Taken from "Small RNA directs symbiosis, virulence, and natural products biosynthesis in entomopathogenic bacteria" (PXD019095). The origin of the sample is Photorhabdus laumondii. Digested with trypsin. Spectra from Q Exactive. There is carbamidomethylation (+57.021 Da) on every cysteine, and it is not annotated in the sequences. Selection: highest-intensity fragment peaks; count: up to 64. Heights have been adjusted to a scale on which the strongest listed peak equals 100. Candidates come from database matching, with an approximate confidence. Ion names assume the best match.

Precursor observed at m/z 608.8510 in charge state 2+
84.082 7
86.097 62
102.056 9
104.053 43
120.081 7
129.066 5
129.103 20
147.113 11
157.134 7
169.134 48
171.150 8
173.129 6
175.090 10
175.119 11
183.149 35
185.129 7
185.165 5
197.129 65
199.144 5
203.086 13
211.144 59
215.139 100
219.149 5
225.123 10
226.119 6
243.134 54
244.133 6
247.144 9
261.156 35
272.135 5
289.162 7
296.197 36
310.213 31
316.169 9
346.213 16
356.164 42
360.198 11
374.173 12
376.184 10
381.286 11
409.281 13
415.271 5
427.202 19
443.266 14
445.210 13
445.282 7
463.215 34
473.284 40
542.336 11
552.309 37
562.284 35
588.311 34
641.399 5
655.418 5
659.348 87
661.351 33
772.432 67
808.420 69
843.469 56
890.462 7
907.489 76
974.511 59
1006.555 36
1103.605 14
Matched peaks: 84.08 K-NH3 immonium, 86.10 L/I immonium, 120.08 F immonium, 129.10 y1-H2O, 147.11 y1, 183.15 a2, 211.14 b2, 244.13 y2-NH3, 261.16 y2, 296.20 internal-PVV, 310.21 b3, 346.21 internal-VVF, 376.18 y3, 381.29 a4, 409.28 b4, 443.27 internal-PVVF, 445.28 internal-VVFV, 463.22 y4, 542.34 internal-PVVFV, 552.31 y10++, 562.28 y5, 641.40 internal-PVVFVV, 655.42 b6, 661.35 y6, 808.42 y7, 890.46 y8-NH3, 907.49 y8, 1006.56 y9, 1103.61 y10
Best candidate: LPVVFVVSDNK (prob. 0.99)
Formula: C57H93N13O16
Monoisotopic mass: 1215.6863 Da
Mass error: +0.9 ppm
Explained intensity: 45%
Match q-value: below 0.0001
Protein match: Branched-chain alpha-keto acid dehydrogenase (GPY51_15780, A0A6L9JUI7)
Position in protein: 184-194
Species: Photorhabdus laumondii
Measured neutral mass: 1215.687 Da
Order taken from the database: none
Further peaks fit a co-eluting peptide: EIMALADLANR (2+, m/z 608.82): 175.12 y1, 243.13 b2, 289.16 y2, 360.20 y3, 374.17 b3, 445.21 b4, 473.28 y4, 588.31 y5, 659.35 y6, 772.43 y7, 843.47 y8, 974.51 y9